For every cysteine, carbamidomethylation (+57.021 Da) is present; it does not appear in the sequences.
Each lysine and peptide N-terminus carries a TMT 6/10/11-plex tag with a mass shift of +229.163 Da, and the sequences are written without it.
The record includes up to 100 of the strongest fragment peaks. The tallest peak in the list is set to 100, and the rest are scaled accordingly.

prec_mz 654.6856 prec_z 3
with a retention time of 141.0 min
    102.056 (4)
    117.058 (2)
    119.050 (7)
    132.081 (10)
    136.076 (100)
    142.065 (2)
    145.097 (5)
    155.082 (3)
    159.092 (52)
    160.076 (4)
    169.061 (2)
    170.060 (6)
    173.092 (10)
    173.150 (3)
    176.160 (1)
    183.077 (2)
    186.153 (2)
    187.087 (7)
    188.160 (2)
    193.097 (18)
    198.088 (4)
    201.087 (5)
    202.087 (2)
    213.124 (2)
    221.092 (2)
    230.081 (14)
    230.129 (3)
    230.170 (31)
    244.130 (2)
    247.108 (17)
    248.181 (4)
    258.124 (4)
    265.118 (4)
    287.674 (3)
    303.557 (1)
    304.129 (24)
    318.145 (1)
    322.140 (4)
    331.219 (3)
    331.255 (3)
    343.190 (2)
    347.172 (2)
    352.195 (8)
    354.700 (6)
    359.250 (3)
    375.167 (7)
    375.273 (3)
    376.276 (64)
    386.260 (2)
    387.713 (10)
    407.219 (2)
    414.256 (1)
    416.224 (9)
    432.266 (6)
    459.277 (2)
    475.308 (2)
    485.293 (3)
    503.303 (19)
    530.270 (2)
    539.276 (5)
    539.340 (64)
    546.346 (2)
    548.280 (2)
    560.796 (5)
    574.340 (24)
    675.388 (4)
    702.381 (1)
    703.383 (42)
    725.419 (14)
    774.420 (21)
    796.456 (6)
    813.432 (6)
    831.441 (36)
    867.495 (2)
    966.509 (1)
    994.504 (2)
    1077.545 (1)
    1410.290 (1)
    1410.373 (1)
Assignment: TTAAEAGYTAAWYK
Estimated confidence: 0.99
Mods: only the fixed ones
Elemental formula: C85[13C]8H138N18[15N]2O26
Calculated monoisotopic mass: 1961.0300 Da
Error: +2.5 ppm
Matched intensity: 81%
Backbone bonds with an ion: 13 of 13
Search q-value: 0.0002
Taxon: Emiliania huxleyi
Observed mass: 1961.035 Da
Residues whose order the peaks leave open: none
Fragment matches: [(102.056, "Imm-E"), (136.076, "Imm-Y"), (145.097, "TA-CO internal"), (155.082, "TA-H2O internal"), (159.092, "Imm-W"), (173.092, "TA internal"), (183.077, "AE-H2O internal"), (193.097, "GY-CO internal"), (201.087, "AE internal"), (221.092, "GY internal"), (230.129, "AW-CO internal"), (230.170, "intact tag"), (244.130, "TAA internal"), (247.108, "YT-H2O internal"), (258.124, "AW internal"), (265.118, "YT internal"), (304.129, "GYT-H2O internal"), (322.140, "GYT internal"), (331.219, "b1"), (354.700, "y3-NH3++"), (359.250, "y1-NH3"), (376.276, "y1"), (414.256, "b2-H2O"), (432.266, "b2"), (475.308, "a3"), (485.293, "b3-H2O"), (503.303, "b3"), (539.340, "y2"), (546.346, "a4"), (574.340, "b4"), (675.388, "a5"), (703.383, "b5"), (725.419, "y3"), (774.420, "b6"), (796.456, "y4"), (813.432, "b7-H2O"), (831.441, "b7"), (867.495, "y5"), (966.509, "a8"), (994.504, "b8"), (1077.545, "b9-H2O")]

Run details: Species sampled: Emiliania huxleyi. Proteins were cut into peptides with trypsin. Precursors were fragmented using HCD; instrument: Q Exactive HF.